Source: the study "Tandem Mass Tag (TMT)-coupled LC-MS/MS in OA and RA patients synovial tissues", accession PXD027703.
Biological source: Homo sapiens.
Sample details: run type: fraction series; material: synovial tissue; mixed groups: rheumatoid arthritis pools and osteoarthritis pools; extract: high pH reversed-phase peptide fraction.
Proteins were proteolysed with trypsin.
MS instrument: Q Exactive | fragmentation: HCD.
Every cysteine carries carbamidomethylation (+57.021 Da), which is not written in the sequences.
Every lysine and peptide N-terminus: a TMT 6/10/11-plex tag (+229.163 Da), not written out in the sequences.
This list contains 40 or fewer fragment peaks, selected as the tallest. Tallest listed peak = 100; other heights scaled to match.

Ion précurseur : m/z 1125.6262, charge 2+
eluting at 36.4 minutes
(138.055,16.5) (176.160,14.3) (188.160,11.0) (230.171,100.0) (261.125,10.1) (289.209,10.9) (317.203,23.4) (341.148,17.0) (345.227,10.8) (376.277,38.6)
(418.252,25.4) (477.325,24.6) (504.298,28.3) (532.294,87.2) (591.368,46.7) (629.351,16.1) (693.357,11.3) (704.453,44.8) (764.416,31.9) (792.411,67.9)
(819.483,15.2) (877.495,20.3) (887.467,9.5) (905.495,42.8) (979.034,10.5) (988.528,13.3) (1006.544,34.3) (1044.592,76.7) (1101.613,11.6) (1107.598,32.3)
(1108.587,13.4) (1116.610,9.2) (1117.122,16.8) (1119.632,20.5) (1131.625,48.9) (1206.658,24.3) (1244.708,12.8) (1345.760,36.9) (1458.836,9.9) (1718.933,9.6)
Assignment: STNPYITLSPQDINTK (99%)
PTMs: only the fixed ones
Monoisotopic mass: 2249.2309 Da
Precursor error: +3.1 ppm
Matched intensity: 87%
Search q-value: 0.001
Precursor neutral mass: 2249.238 Da
Order taken from the database: P10-Q11
Matched peaks:
(138.055,16.5)[n/a] (176.160,14.3)[n/a] (188.160,11.0)[n/a] (230.171,100.0)[intact tag] (261.125,10.1)[internal PY] (289.209,10.9)[a1] (317.203,23.4)[b1] (341.148,17.0)[internal PQD] (345.227,10.8)[n/a] (376.277,38.6)[y1]
(418.252,25.4)[b2] (477.325,24.6)[y2] (504.298,28.3)[a3] (532.294,87.2)[b3] (591.368,46.7)[y3] (629.351,16.1)[b4] (693.357,11.3)[n/a] (704.453,44.8)[y4] (764.416,31.9)[a5] (792.411,67.9)[b5]
(819.483,15.2)[y5] (877.495,20.3)[a6] (887.467,9.5)[n/a] (905.495,42.8)[b6] (979.034,10.5)[n/a] (988.528,13.3)[b7-18] (1006.544,34.3)[b7] (1044.592,76.7)[y7] (1101.613,11.6)[b8-18] (1107.598,32.3)[n/a]
(1108.587,13.4)[n/a] (1116.610,9.2)[n/a] (1117.122,16.8)[precursor-17^2] (1119.632,20.5)[b8] (1131.625,48.9)[y8] (1206.658,24.3)[b9] (1244.708,12.8)[y9] (1345.760,36.9)[y10] (1458.836,9.9)[y11] (1718.933,9.6)[n/a]